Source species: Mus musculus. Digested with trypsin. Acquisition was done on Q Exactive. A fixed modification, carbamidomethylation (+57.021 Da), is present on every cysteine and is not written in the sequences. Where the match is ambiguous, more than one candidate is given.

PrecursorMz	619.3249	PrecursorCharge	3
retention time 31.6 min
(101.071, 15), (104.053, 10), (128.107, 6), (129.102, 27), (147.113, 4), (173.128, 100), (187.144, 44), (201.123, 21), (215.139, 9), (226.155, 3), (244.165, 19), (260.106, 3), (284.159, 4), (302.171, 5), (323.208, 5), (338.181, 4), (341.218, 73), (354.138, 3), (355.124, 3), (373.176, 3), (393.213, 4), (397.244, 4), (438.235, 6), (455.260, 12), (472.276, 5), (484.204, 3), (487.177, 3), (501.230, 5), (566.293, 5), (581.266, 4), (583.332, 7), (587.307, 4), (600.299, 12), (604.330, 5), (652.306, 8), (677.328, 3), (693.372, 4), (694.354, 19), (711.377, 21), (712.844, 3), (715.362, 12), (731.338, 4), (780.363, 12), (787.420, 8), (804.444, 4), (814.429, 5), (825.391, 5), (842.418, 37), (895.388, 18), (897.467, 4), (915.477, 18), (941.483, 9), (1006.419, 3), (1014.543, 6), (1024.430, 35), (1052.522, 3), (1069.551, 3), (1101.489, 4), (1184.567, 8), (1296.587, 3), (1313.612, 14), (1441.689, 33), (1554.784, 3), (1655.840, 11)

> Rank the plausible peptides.
TVTIKEDQVMQQNPPK
Probability correct: 0.99

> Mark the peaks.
{"imm. Q": 101.071, "imm. M": 104.053, "y1-H2O": 129.102, "y1": 147.113, "a2": 173.128, "b2": 201.123, "y2-H2O": 226.155, "y2": 244.165, "int. MQ": 260.106, "b3-H2O": 284.159, "b3": 302.171, "y3-H2O": 323.208, "y3": 341.218, "b4-H2O": 397.244, "y4-NH3": 438.235, "y4": 455.260, "int. TIKE": 472.276, "int. KEDQ": 501.230, "y5-NH3": 566.293, "y6-NH3": 694.354, "y6": 711.377, "y12-NH3 2+": 712.844, "b7": 787.420, "y7-NH3": 825.391, "y7": 842.418, "b8-H2O": 897.467, "b8": 915.477, "y8": 941.483, "b9": 1014.543, "y9-NH3": 1052.522, "y9": 1069.551, "y10": 1184.567, "y11-NH3": 1296.587, "y11": 1313.612, "y13": 1554.784, "y14": 1655.840}
Probably co-isolated: TLEDQANEYR, 2+, precursor 619.79. Ions: b2 215.139, y2 338.181, y4 581.266, y5 652.306, y6 780.363, y7 895.388, y8 1024.430